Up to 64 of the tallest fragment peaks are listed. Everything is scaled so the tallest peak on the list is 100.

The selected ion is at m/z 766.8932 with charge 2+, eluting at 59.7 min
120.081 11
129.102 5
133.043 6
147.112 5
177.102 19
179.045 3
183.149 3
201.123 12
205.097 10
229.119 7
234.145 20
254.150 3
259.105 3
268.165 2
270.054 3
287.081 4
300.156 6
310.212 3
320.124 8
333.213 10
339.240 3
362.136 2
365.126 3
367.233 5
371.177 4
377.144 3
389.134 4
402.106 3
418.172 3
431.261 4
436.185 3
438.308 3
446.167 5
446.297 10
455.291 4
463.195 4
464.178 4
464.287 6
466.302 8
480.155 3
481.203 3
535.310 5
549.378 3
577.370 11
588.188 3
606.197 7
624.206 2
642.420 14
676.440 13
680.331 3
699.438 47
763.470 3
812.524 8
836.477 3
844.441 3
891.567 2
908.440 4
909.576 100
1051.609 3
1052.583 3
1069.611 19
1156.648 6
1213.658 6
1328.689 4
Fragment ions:
147.112	y1
234.145	y2
333.213	y3
446.297	y4
642.420	y6
699.438	y7
812.524	y8
909.576	y9
455.291	y9^2
1069.611	y10
535.310	y10^2
1156.648	y11
1213.658	y12
1328.689	y13
205.097	b2
320.124	b3
377.144	b4
464.178	b5
624.206	b6
129.102	y1-18
891.567	y9-18
1052.583	y10-17
446.167	b5-18
606.197	b6-18
177.102	a2
436.185	a5
254.150	int. GPV
268.165	int. PIG
310.212	int. PVL
367.233	int. IGPV
371.177	int. C(cam)PI
464.287	int. PIGPV
577.370	int. PIGPVL
120.081	Imm-F
133.043	Imm-C(cam)
Top hit: GFDGSC(cam)PIGPVLVSK [very high, 99%]
Theoretical neutral mass: 1531.7705 Da
Error: +0.9 ppm
Matched intensity: 76%
Observed mass: 1531.772 Da
Stretches of unproven order: G1-F2, P10-V11

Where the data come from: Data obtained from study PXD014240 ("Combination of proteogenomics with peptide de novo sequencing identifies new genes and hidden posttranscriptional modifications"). Species: Sordaria macrospora. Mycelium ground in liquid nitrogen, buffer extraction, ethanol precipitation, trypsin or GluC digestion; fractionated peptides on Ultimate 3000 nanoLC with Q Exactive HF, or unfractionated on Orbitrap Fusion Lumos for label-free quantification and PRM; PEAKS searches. Sample conditions: strain: R19027 (wild type); genotype: wild type; genome: PRJNA391581; material: mycelium; time: 7 days; medium: BMM liquid medium; method: trypsin digestion, pH 8. The enzyme used for digestion was trypsin.